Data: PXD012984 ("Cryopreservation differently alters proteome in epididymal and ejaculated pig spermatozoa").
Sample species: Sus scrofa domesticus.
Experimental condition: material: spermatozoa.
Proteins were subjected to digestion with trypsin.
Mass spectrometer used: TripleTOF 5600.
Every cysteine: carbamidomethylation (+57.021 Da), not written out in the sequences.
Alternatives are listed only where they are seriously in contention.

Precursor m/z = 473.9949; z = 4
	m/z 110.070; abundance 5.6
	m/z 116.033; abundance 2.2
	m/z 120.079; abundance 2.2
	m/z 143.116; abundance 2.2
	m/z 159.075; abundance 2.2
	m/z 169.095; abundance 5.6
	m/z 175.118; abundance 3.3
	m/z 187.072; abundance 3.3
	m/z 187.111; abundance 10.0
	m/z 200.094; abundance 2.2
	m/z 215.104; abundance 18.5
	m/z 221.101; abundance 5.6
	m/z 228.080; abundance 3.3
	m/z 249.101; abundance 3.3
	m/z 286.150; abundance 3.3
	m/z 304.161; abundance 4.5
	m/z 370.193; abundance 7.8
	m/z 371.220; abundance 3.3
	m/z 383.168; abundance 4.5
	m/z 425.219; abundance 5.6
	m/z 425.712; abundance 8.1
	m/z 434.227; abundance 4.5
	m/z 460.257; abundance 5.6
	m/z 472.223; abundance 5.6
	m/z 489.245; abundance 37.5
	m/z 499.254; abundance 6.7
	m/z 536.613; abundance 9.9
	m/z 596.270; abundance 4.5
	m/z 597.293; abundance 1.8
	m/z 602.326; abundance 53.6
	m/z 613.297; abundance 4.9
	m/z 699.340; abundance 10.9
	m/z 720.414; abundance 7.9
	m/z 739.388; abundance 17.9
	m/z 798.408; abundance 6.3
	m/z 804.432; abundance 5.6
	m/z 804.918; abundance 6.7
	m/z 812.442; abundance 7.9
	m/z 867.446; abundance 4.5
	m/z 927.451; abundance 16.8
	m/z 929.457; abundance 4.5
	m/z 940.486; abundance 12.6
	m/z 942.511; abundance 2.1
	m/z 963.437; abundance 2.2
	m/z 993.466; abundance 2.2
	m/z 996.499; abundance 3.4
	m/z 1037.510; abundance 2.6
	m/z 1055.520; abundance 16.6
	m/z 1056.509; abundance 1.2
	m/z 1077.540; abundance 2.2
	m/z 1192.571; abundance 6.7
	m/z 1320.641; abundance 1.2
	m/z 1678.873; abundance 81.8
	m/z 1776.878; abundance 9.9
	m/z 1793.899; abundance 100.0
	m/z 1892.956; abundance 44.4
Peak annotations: 175.118 y1, 304.161 y2, 489.245 y4, 602.326 y5, 739.388 y6, 370.193 y6++, 867.446 y7, 434.227 y7++, 996.499 y8, 536.613 y13+++, 1678.873 y14, 1793.899 y15, 215.104 b2, 798.408 b7, 286.150 y2-H2O, 472.223 y4-NH3, 425.219 y7-H2O++, 425.712 y7-NH3++, 1077.540 y9-H2O, 1776.878 y15-NH3, 187.111 a2, 1892.956 precursor, 187.072 int. DA, 110.070 imm. H
Top candidate: VDALNREVEQHLNAER (near certain, 99%)
Mods: none
Molecular formula: C78H129N27O28
Calculated monoisotopic mass: 1891.9500 Da
Explained intensity: 73%
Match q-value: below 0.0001
From protein: Testis specific 10 (TSGA10, A0A8D1HWX1)
Location: 653-668
Taxon: Sus scrofa
Residues the ladder does not order: L4-E7, N13-A14